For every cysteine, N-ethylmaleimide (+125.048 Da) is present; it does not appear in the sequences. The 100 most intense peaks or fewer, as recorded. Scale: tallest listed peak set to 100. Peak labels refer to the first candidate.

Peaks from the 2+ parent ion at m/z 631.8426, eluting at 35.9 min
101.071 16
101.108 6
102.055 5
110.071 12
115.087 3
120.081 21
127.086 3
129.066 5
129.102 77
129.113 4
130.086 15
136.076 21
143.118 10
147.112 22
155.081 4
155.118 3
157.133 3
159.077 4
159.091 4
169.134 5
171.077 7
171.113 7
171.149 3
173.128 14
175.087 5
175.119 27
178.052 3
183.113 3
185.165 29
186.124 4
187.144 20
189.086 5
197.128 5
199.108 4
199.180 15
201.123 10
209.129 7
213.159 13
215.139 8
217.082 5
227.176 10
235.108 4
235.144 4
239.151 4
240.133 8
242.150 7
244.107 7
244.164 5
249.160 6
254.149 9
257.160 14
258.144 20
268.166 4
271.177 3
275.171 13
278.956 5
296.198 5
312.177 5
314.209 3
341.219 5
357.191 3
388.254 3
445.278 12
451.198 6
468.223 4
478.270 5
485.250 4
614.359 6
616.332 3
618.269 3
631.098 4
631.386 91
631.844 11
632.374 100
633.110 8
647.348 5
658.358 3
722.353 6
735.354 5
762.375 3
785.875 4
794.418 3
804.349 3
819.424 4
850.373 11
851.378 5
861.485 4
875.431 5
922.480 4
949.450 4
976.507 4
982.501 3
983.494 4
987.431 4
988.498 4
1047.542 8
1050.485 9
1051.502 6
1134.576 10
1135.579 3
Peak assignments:
y1 +K 147.112
y2 +Q 275.171
y3 +I 388.254
y4 +G 445.278
y5 +W[Oxidation] 647.348
y7 +TL 861.485
y8 +D 976.507
y9 +A 1047.542
y10 +S 1134.576
b6 616.332
b8 +W[Oxidation]G 875.431
b9 +I 988.498
y1-18 129.102
y1-17 130.086
y2-18 257.160
y2-17 258.144
b2-17 199.108
a1 101.108
precursor^2+ 631.844
imm(Q) 101.071
imm(W) 159.091
y10 isotope 1135.579
Candidates:
1. KSADTLW[Oxidation]GIQK (90%)
PTMs: oxidation on W7
Molecular formula: C56H91N15O18
Calculated mass: 1261.6667 Da
Precursor error: +3.2 ppm
Bond coverage: 9 of 10
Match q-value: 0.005

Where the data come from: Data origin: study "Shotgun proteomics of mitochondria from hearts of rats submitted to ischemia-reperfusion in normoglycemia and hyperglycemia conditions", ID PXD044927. The sample derives from Rattus norvegicus. Conditions of this sample: material: cardiac mitochondria; treatment: ex vivo ischemia-reperfusion; medium: hyperglycemic Krebs-Henseleit buffer. Proteins were proteolysed with trypsin. Spectra were acquired on Q Exactive HF.